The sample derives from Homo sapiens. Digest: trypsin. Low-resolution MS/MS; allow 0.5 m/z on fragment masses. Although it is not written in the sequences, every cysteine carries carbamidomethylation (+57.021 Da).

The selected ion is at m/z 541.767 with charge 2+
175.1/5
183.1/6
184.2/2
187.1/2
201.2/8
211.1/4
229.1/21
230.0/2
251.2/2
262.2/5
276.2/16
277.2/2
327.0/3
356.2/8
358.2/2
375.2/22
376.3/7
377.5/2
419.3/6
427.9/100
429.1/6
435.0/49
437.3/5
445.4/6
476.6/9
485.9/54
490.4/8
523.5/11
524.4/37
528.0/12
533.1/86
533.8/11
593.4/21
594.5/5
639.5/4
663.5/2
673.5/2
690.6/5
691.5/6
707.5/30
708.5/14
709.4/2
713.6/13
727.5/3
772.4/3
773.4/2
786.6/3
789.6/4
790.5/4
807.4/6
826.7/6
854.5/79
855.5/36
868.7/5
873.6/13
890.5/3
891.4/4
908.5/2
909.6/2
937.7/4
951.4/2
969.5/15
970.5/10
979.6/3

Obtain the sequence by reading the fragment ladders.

The neutral mass calculated from the precursor m/z 541.767 and charge 2+ is 1081.519 Da.

y ladder, starting at 19.018 for water plus a proton, read from the C-terminus:
y1 175.1: +156.1 = R
y2 276.2: +101.1 = T
y3 375.2: +99.0 = V
y? 593.4: +218.2 = tentatively A + F, or A + M(+15.99), or M + S, order unknown
y? 707.5: +114.1 = N
y? 854.5: +147.0 = F
y? 969.5: +115.0 = D
Last y ion to whole peptide (MH+): 113.0 = L/I

Beginning at a proton (1.007), read the b ions from the N-terminus:
b2 229.1: +228.1 = tentatively D + L/I, or E + V, or M + P, or N + N, order unknown
b4 490.4: +261.3 = tentatively C(+57.02) + T, or F + N, or M(+15.99) + N, order unknown
b6 807.4: +317.0 = tentatively M + W, order unknown
b7 908.5: +101.1 = T
From the last b ion to the whole peptide (MH+, less water): 156.0 = R

Result: LDFN<gap 218.2>VTR, incomplete where a mass is shown. L is written for L/I.

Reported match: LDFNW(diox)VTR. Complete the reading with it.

218.2: W(diox), 218.069 by calculation
The peptide's calculated mass is 1081.519 Da.

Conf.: very likely
Peak identities:
- 175.1: y1
- 276.2: y2
- 375.2: y3
- 593.4: y4
- 707.5: y5
- 854.5: y6
- 427.9: y6++
- 969.5: y7
- 229.1: b2
- 490.4: b4
- 807.4: b6
- 908.5: b7
- 951.4: y7-H2O
- 211.1: b2-H2O
- 691.5: b5-NH3
- 890.5: b7-H2O
- 891.4: b7-NH3
- 201.2: a2
- 533.1: prec-H2O++
- 594.5: y4 isotope
- 855.5: y6 isotope
- 970.5: y7 isotope